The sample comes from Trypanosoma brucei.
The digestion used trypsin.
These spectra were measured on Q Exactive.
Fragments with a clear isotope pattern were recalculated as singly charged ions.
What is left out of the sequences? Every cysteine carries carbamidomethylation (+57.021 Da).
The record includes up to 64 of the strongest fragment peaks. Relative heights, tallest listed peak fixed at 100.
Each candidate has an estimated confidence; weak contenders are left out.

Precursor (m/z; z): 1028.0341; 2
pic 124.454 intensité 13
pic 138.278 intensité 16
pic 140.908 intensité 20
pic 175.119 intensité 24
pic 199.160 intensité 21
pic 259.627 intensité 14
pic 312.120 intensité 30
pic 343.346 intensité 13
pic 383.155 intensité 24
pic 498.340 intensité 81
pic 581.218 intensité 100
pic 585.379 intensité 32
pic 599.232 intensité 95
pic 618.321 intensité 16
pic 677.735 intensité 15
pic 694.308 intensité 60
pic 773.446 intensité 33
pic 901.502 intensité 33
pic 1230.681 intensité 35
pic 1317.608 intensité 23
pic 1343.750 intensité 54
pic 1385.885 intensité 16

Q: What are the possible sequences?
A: (-17.03)-QEAADTLLDTLQTSSPIIR
Posterior probability: 99%

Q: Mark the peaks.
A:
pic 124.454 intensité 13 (?)
pic 138.278 intensité 16 (?)
pic 140.908 intensité 20 (?)
pic 175.119 intensité 24 (y1)
pic 199.160 intensité 21 (?)
pic 259.627 intensité 14 (?)
pic 312.120 intensité 30 (b3)
pic 343.346 intensité 13 (?)
pic 383.155 intensité 24 (b4)
pic 498.340 intensité 81 (y4)
pic 581.218 intensité 100 (b6-H2O)
pic 585.379 intensité 32 (y5)
pic 599.232 intensité 95 (b6)
pic 618.321 intensité 16 (?)
pic 677.735 intensité 15 (?)
pic 694.308 intensité 60 (b7-H2O)
pic 773.446 intensité 33 (y7)
pic 901.502 intensité 33 (y8)
pic 1230.681 intensité 35 (y11)
pic 1317.608 intensité 23 (?)
pic 1343.750 intensité 54 (y12)
pic 1385.885 intensité 16 (?)

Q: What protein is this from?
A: 26S proteasome regulatory non-ATPase subunit (Tb03.5L5.730, Q580S3), residues 556 to 574.